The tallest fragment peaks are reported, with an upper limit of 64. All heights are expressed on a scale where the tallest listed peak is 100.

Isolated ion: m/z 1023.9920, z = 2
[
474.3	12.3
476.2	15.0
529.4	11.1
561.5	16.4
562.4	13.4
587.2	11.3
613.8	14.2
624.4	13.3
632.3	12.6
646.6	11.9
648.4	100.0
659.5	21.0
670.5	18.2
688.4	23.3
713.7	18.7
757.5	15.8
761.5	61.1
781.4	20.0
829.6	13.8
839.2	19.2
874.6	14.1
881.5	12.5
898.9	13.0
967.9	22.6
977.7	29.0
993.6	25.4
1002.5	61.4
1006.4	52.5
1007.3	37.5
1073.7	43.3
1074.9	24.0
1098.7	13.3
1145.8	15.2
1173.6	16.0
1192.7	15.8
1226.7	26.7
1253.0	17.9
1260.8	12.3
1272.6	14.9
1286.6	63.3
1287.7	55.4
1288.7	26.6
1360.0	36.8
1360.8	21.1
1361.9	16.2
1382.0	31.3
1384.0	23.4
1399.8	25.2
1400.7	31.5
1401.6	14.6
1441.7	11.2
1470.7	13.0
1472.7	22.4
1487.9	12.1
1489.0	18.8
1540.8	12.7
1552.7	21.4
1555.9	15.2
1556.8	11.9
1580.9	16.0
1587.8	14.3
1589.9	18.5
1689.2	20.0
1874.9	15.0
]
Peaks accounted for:
mz,ion
474.3,y4
561.5,y5
648.4,y6
670.5,b6-H2O
688.4,b6
757.5,b7-H2O
761.5,y7
874.6,y8
967.9,y18++
1002.5,y9
1073.7,y10
1173.6,b11
1272.6,y12
1286.6,b12
1287.7,b12 iso1
1360.0,y13
1360.8,y13 iso1
1399.8,b13
1472.7,y14
1555.9,b15-H2O
1587.8,y15
Best candidate: (ac)-AM(ox)QADISQAAQILSSDPSR
Assignment confidence: leaning, 65%
Close rivals: none close
Precursor neutral mass: 2045.969 Da

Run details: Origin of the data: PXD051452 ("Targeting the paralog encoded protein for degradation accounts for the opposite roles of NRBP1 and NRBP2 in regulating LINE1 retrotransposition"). The biological material was derived from Homo sapiens. Proteins were subjected to digestion with trypsin. Expect fragment mass errors of up to 0.5 m/z.